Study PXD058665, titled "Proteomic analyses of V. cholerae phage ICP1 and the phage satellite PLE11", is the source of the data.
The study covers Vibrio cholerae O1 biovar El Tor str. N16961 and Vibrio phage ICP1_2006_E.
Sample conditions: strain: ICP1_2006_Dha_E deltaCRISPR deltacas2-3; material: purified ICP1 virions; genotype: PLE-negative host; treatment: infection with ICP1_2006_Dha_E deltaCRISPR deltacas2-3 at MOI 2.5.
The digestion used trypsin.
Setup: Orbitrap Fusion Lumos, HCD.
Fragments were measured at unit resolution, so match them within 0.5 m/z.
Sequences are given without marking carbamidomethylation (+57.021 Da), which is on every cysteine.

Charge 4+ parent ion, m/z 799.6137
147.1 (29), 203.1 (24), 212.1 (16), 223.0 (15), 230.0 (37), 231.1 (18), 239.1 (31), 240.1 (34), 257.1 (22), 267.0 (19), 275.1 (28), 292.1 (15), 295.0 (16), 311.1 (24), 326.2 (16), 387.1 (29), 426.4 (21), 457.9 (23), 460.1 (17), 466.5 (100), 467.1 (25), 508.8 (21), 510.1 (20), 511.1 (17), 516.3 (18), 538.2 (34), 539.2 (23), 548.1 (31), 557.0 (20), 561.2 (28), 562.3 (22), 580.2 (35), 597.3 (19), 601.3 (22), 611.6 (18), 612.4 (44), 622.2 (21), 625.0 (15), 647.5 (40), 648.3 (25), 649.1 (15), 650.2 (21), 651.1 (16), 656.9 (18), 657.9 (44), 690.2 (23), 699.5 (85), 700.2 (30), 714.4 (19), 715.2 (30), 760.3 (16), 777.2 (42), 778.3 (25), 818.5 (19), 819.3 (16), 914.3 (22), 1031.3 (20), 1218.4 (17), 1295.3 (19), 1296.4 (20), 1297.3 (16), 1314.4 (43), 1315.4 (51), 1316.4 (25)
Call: QQM[+15.9949]TNLHAGDQAYM[+15.9949]FLPSDTHSETGQGAK [0.90]
Chemical formula: C133H203N39O49S2
Calculated mass: 3194.4033 Da
Mass error: +7.0 ppm
Intensity explained: 28%
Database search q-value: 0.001
Observed mass: 3194.426 Da
Residues the ladder does not order: Q1-F15, P17-T20, G25-Q26, G27-A28
What each peak is: 147.1 = y1, 239.1 = b2-H2O, 257.1 = b2 or y3-H2O, 275.1 = y3, 387.1 = b3-NH3, 457.9 = y9++, 460.1 = y5, 561.2 = y6, 657.9 = y13++, 690.2 = y7, 714.4 = y14++, 715.2 = b6-NH3, 760.3 = y8-NH3, 777.2 = y8, 778.3 = y8 13C, 914.3 = y9, 1314.4 = y13